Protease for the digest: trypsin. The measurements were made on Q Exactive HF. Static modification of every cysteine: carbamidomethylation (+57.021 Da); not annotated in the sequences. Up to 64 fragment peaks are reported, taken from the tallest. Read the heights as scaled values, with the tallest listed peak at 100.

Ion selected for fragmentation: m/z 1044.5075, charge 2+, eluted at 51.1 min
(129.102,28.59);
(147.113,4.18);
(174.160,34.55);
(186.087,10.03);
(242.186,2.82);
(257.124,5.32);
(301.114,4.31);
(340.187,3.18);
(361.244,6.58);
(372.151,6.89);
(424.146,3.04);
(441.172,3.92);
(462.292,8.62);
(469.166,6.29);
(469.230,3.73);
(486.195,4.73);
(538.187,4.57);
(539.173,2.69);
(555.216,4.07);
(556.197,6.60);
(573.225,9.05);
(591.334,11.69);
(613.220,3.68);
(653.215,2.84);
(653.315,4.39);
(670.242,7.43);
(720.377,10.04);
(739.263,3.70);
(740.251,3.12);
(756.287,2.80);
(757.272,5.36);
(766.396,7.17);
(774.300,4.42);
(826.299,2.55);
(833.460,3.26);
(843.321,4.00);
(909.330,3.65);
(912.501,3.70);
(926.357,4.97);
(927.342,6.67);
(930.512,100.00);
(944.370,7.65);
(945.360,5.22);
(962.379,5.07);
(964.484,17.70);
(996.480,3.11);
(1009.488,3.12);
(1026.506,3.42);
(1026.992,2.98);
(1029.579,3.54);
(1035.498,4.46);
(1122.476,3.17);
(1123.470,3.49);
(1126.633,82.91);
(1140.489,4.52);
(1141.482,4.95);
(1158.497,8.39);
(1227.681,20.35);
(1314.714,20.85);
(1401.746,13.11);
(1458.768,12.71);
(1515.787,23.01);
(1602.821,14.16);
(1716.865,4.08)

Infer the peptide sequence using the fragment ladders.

Neutral mass 2087.000 Da (precursor m/z 1044.5075, 2+).

y series, reading in from the C-terminus, initial value water plus a proton (19.018):
y1 147.113: +128.095 = K
y3 361.244: +214.131 = a gap that could be L/I + T
y4 462.292: +101.048 = T
y5 591.334: +129.042 = E
y6 720.377: +129.043 = E
y7 833.460: +113.083 = L/I
y8 930.512: +97.052 = P
y9 1029.579: +99.067 = V
y10 1126.633: +97.054 = P
y11 1227.681: +101.048 = T
y12 1314.714: +87.033 = S
y13 1401.746: +87.032 = S
y14 1458.768: +57.022 = G
y15 1515.787: +57.019 = G
y16 1602.821: +87.034 = S
y17 1716.865: +114.044 = N
From the last y ion to the intact peptide (MH+): 371.14 = a gap, not read here

The b-ion series, read from the N-terminus, with a start of 1.007 (one proton):
b2 186.087: +185.080 = a gap that could be A + N, or G + Q
b3 257.124: +71.037 = A
b4 372.151: +115.027 = D
b5 486.195: +114.044 = N
b6 573.225: +87.030 = S
b ion 774.300: +201.075 = a gap that could be N + S
b ion 962.379: +188.079 = a gap that could be G + M, or S + T
b ion 1158.497: +196.118 = a gap that could be P + V

Result: [185.080 Da]ADNSGGSSTPVPLEET[214.131 Da]K, incomplete where a mass is shown. L is written for L/I.

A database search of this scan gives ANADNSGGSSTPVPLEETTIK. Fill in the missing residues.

185.080 = AN (calculated 185.080)
214.131 = TI (calculated 214.132)
Total: 2087.002 Da calculated, 2087.000 Da from the precursor.

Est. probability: 99%
Labelled peaks:
129.102  y1-H2O
147.113  y1
186.087  b2
242.186  y2-H2O
257.124  b3
301.114  internal NAD
340.187  internal PLE
361.244  y3
372.151  b4
462.292  y4
469.166  b5-NH3
469.230  internal PLEE
486.195  b5
555.216  b6-H2O
556.197  b6-NH3
573.225  b6
591.334  y5
613.220  b7-NH3
670.242  b8-NH3
720.377  y6
756.287  b9-H2O
757.272  b9-NH3
774.300  b9
833.460  y7
843.321  b10-H2O
912.501  y8-H2O
930.512  y8
944.370  b11-H2O
945.360  b11-NH3
962.379  b11
1029.579  y9
1035.498  parent-H2O^2
1126.633  y10
1140.489  b13-H2O
1141.482  b13-NH3
1158.497  b13
1227.681  y11
1314.714  y12
1401.746  y13
1458.768  y14
1515.787  y15
1602.821  y16
1716.865  y17